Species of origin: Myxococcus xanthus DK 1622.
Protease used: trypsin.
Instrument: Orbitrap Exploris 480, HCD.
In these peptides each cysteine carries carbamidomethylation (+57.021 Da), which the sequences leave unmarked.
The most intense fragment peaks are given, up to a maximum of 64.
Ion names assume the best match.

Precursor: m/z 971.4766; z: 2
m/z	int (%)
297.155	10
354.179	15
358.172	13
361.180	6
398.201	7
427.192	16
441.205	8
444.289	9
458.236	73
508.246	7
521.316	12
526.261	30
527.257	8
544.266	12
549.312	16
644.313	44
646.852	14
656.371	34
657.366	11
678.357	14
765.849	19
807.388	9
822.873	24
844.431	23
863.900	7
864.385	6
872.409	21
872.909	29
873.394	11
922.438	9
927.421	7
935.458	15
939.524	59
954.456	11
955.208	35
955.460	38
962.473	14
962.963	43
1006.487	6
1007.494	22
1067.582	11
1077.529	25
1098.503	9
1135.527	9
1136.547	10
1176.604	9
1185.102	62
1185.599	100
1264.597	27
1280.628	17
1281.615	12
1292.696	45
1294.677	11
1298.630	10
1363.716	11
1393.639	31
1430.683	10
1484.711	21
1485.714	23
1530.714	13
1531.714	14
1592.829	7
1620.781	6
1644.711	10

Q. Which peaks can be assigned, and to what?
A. y3 (361.180); y4-NH3 (441.205); y4 (458.236); a5 (521.316); b5 (549.312); y5 (644.313); b6 (678.357); y12^2+ (765.849); b7 (807.388); y13^2+ (822.873); y7 (844.431); y14-NH3^2+ (863.900); y14^2+ (872.409); y14^2+ 13C (872.909); b8 (935.458); prec-H2O^2+ (962.473); prec-NH3^2+ (962.963); y8 (1007.494); b9 (1098.503); y10 (1264.597); b11-H2O (1280.628); b11-NH3 (1281.615); b11 (1298.630); y11 (1393.639); b12 (1484.711); b12 13C (1485.714); y12 (1530.714); y12 13C (1531.714)

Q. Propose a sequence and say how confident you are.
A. VVVNHEEQYSIWPADR
Confidence: 99%
Probably co-isolated: TQQSVPPAASGPAQTQAPQQPSVPDVVAR (3+, m/z 971.50): b3 (358.172); y6 (656.371); y9 (939.524); y10 (1067.582); y12 (1292.696); y15 (1592.829)